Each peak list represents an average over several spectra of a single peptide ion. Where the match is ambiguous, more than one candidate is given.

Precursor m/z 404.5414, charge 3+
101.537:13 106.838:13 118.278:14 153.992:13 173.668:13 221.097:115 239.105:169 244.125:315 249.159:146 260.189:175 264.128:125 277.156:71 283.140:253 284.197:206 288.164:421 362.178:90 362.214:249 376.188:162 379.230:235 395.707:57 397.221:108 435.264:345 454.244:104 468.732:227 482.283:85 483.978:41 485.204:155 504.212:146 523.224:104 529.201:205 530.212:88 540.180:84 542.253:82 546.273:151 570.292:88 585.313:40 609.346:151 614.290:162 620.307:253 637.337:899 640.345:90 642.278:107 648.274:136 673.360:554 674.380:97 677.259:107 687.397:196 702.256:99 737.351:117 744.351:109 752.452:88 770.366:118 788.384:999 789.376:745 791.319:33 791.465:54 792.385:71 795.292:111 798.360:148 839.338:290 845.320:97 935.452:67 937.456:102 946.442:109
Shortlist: {"LYFDFEHLK": "very strong, 99%"}
Calculated monoisotopic mass: 1210.6023 Da | Explained intensity: 23% | Backbone bonds with an ion: 3 of 8 | Order taken from the database: L1-Y2, F5-K9
Assigned peaks: a2 at 249.159 | y5 at 673.360 | y6 at 788.384 | y6 13C at 789.376 | y7 at 935.452

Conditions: Sampled organism(s): Zea mays. Fragmentation was done with CID.